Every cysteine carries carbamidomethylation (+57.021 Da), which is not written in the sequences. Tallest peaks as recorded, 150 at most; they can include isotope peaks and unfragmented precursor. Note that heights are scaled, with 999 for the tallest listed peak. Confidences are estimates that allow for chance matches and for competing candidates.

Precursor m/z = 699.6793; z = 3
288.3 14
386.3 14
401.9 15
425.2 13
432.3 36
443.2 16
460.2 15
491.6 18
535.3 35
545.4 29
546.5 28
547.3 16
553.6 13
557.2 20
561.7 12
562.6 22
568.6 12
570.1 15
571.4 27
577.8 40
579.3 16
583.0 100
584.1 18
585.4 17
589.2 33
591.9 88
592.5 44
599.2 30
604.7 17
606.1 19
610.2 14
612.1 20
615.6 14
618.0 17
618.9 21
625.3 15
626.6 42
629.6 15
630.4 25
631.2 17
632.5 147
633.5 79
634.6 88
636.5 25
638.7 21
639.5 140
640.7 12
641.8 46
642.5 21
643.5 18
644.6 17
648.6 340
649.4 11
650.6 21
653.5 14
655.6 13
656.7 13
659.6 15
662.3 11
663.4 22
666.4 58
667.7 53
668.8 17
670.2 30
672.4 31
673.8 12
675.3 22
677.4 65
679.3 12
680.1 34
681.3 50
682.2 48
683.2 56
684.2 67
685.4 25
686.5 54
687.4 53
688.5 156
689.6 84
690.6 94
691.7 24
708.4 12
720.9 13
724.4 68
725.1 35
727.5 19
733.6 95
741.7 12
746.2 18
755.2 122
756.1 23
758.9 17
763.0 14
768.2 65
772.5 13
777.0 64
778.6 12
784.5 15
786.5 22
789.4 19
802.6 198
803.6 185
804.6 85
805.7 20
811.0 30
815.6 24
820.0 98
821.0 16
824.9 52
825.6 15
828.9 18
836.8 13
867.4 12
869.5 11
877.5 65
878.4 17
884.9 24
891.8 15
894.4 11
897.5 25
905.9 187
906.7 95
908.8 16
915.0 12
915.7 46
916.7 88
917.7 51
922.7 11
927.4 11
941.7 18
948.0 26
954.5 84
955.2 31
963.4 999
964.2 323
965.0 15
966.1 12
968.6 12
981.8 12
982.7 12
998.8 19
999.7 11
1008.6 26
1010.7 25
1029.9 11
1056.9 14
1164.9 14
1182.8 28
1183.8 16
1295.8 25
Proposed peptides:
1. TADGDEGGTHQLIVASINNGK | 99%
Mods: none | Monoisotopic mass: 2096.0134 Da | Mass error: +1.3 ppm | Intensity explained: 41% | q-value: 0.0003 | Neutral mass: 2096.016 Da | Residues the ladder does not order: T1-A2, G4-E6, G7-Q11, V14-A15, I17-K21
Interpreted peaks: 545.4 y5, 632.5 y6, 802.6 y8, 915.7 y9, 755.2 y15 2+, 905.9 y18 2+, 963.4 y19 2+, 589.2 b6, 535.3 b11 2+, 1182.8 b12, 591.9 b12 2+, 1295.8 b13, 648.6 b13 2+, 733.6 b15 2+, 777.0 b16 2+, 571.4 b6-H2O, 786.5 b9-H2O, 583.0 b12-H2O 2+, 639.5 b13-H2O 2+, 633.5 y6 13C, 1183.8 b12 13C

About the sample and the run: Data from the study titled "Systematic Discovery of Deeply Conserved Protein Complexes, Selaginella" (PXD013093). The sample derives from Selaginella moellendorffii. The sample: run type: fraction series; material: green tissue; extract: native protein extract, size exclusion chromatography; fraction: SEC fraction 30. Cleaved with trypsin. Acquired on Orbitrap Fusion Lumos. Fragments were measured at unit resolution, so match them within 0.5 m/z.